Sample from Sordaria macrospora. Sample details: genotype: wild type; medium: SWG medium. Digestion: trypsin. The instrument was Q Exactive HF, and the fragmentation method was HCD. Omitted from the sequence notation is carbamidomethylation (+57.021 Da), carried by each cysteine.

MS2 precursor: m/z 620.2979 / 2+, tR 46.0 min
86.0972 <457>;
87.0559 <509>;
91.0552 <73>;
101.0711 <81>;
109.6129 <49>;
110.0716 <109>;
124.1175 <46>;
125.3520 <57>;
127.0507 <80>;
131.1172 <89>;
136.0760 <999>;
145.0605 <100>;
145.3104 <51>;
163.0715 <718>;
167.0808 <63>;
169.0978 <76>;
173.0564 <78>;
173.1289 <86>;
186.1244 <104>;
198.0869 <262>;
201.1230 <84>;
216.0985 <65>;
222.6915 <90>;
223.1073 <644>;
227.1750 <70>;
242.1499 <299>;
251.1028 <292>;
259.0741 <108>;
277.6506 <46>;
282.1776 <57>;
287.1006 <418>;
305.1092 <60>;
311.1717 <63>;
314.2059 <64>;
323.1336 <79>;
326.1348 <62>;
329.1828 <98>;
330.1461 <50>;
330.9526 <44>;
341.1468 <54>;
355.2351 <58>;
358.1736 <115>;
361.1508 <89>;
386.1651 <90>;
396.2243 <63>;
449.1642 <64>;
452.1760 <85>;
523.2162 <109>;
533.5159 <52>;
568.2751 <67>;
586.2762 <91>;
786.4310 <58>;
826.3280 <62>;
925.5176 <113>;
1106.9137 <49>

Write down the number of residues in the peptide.
12 residues.

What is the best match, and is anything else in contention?
GDNVSLIQSYSG
Estimated confidence: 0.99

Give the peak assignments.
  163.0715 y2
  326.1348 y3
  173.0564 b2
  287.1006 b3
  386.1651 b4
  586.2762 b6
  523.2162 y5-H2O
  568.2751 b6-H2O
  145.0605 a2
  358.1736 a4
  311.1717 int. IQS-H2O
  314.2059 int. SLI
  329.1828 int. IQS
  355.2351 int. LIQ
  86.0972 Imm-L/I
  87.0559 Imm-N
  101.0711 Imm-Q
  136.0760 Imm-Y

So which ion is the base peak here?
Identity of m/z 136.0760: Imm-Y - the immonium ion of tyrosine.

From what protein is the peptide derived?
Small nuclear ribonucleoprotein E (SMACR_00994, A0A8S8ZMH4), residues 85 to 96.

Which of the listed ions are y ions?
y2 and y3.